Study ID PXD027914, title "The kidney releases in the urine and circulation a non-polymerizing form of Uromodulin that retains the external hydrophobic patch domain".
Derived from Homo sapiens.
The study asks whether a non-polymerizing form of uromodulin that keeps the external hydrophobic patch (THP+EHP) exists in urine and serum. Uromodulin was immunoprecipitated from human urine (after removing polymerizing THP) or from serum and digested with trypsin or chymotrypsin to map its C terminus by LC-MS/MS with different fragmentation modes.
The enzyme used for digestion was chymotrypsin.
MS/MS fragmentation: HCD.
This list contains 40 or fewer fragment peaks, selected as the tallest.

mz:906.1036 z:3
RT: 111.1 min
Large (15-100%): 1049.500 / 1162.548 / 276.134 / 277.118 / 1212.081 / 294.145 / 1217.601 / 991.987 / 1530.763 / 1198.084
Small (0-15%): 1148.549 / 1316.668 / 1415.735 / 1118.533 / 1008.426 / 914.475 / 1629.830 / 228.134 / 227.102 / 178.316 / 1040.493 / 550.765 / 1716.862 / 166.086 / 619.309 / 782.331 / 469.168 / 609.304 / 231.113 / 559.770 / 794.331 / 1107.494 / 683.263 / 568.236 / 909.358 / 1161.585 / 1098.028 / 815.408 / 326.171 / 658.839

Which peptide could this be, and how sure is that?
MISRTPEVTCVVVDVSHEDPEVQF 0.99

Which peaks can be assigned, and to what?
y1	166.09
int PE	227.10
int VQ	228.13
y2-H2O	276.13
y2-NH3	277.12
y2	294.15
int PEV	326.17
int SHED	469.17
b10-H2O^2+	550.77
b10^2+	559.77
b11^2+	609.30
y5	619.31
b12^2+	658.84
b7	815.41
b8	914.48
b18^2+	991.99
b19-H2O^2+	1040.49
b19^2+	1049.50
b20^2+	1098.03
b10	1118.53
b21^2+	1162.55
b22^2+	1212.08
b11	1217.60
b12	1316.67
b13	1415.74
b14	1530.76
b15	1629.83
b16	1716.86

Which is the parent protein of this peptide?
Immunoglobulin heavy constant gamma 2 (IGHG2, P01859), residues 131 to 154; the same sequence is also encoded elsewhere (other genes: 1).